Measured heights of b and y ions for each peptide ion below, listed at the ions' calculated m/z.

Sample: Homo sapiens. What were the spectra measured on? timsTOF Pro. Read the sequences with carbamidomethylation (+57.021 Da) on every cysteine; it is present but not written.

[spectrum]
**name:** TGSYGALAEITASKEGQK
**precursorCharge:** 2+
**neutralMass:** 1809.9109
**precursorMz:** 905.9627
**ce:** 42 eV
m/e,Height,annotation
537.23,40,b6
589.33,81,y5
650.31,22,b7
676.36,75,y6
721.35,83,b8
747.40,100,y7
848.45,45,y8
850.39,55,b9
961.53,41,y9
1161.61,58,y11
1402.75,67,y14

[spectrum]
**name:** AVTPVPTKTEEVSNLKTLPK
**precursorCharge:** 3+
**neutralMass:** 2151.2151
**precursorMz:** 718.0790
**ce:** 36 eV
m/e,Height,annotation
244.17,70,y2
450.78,52,y8++
458.30,70,y4
500.31,100,y9++
727.38,40,b14++
743.93,44,y13++
813.52,51,y7
842.98,52,y15++
898.49,58,b17++
900.55,35,y8
941.04,59,y17++
991.56,50,y18++
999.62,40,y9
1257.70,18,y11
1358.75,23,y12

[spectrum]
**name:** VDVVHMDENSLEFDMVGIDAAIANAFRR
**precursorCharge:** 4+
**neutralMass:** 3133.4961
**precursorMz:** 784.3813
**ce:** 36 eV
m/e,Height,annotation
314.17,26,b3
424.25,30,y7++
463.21,47,b8++
495.29,36,y9++
520.23,36,b9++
550.30,21,b5
552.80,40,y10++
563.75,48,b10++
620.29,35,b11++
637.85,100,y12++
663.37,21,y5
681.34,40,b6
684.81,26,b12++
687.39,50,y13++
752.91,52,y14++
796.37,24,b7
810.42,33,y15++
815.86,32,b14++
883.95,65,y16++
925.41,21,b8
948.48,16,y17++
989.56,21,y9
1005.02,29,y18++
1039.45,11,b9
1104.59,21,y10
1126.48,10,b10
1239.57,30,b11
1368.61,17,b12
1504.81,3,y14

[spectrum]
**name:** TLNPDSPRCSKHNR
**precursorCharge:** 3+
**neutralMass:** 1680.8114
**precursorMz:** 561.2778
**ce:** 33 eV
m/e,Height,annotation
289.16,42,y2
426.22,100,y3
426.23,34,b4
628.29,68,b6
628.80,41,y10++
641.35,9,y5
677.33,35,y11++
957.48,28,y7
1256.59,10,y10

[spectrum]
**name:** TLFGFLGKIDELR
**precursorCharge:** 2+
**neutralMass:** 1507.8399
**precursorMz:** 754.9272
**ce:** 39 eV
m/e,Height,annotation
288.20,66,y2
417.25,93,y3
419.23,32,b4
532.27,48,y4
566.30,55,b5
645.36,44,y5
679.38,78,b6
736.40,100,b7
773.45,95,y6
830.47,70,y7
943.56,53,y8
1090.63,35,y9
1092.61,48,b10
1147.65,70,y10
1294.72,32,y11

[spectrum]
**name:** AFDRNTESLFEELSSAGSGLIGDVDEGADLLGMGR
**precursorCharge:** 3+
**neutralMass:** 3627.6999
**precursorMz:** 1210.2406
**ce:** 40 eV
m/e,Height,annotation
921.41,35,b8
995.48,100,y21++
1018.50,33,y10
1034.49,58,b9
1039.00,65,y22++
1095.54,83,y23++
1113.04,94,b21++
1133.53,45,y11
1181.56,17,b10
1347.62,22,y13
1370.63,37,b26++
1404.64,18,y14

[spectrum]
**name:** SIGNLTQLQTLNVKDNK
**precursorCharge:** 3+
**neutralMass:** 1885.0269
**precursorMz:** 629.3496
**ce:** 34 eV
m/e,Height,annotation
261.16,41,y2
376.18,47,y3
485.27,58,b5
504.28,29,y4
586.84,100,y10++
603.35,26,y5
650.86,42,y11++
701.39,88,y12++
717.39,50,y6
757.93,81,y13++
813.45,44,b15++
830.47,26,y7
843.46,49,y15++
900.00,40,y16++
931.52,43,y8
1059.58,45,y9
1172.66,44,y10
1283.70,27,b12

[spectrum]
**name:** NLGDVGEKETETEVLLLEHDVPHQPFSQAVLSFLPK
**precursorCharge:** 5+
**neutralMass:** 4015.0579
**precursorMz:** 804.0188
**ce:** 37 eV
m/e,Height,annotation
357.25,68,y3
437.77,91,y8++
556.27,61,b6
591.35,100,y5
667.38,97,y12++
704.43,44,y6
731.41,86,y13++
803.50,55,y7
848.46,92,y15++
864.44,25,b16++
874.54,32,y8
955.51,85,y17++
1002.60,70,y9
1088.56,44,y19++
1089.63,80,y10
1145.10,59,y20++
1278.13,88,b23++
1333.75,42,y12

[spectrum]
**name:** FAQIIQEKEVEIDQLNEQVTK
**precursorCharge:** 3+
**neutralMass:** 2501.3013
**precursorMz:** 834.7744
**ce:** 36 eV
m/e,Height,annotation
248.16,64,y2
347.17,5,b3
347.23,57,y3
460.26,47,b4
475.29,44,y4
537.77,100,y9++
544.29,45,b9++
573.34,29,b5
594.32,60,y10++
658.35,52,b11++
658.84,62,y11++
701.40,37,b6
714.89,14,b12++
718.37,34,y6
772.89,59,y13++
830.44,43,b7
831.46,40,y7
836.43,33,b14++
901.46,44,y15++
959.52,27,y8
965.49,70,y16++
1014.52,69,b17++
1022.03,50,y17++
1074.54,47,y9
1078.55,48,b18++
1078.58,31,y18++
1128.08,53,b19++
1142.61,5,y19++
1178.12,41,y20++
1178.61,39,b20++
1187.63,13,y10
1315.69,32,b11
1316.67,26,y11
1543.80,43,b13

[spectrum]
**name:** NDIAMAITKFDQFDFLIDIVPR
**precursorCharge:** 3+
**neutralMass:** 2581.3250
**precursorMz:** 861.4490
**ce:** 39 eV
m/e,Height,annotation
272.17,33,y2
343.16,88,b3
414.20,58,b4
484.32,61,y4
545.24,39,b5
599.35,79,y5
616.28,41,b6
712.44,59,y6
729.36,51,b7
805.88,45,b14++
825.52,52,y7
927.49,36,y15++
972.59,49,y8
984.04,47,y16++
1019.55,44,y17++
1085.07,36,y18++
1087.61,100,y9
1120.59,53,y19++
1220.60,20,b11
1234.68,13,y10

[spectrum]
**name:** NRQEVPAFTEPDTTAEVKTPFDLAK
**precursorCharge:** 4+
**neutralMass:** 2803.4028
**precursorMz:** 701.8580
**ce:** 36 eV
m/e,Height,annotation
314.16,10,b5++
331.23,41,y3
446.26,33,y4
528.25,45,b4
627.32,100,b5
690.38,24,y6
710.89,42,y13++
768.40,40,y14++
791.43,28,y7
795.41,73,b7
816.93,43,y15++
881.45,29,y16++
919.52,37,y8
942.48,33,b8
1018.59,28,y9
1041.03,41,y19++
1147.64,16,y10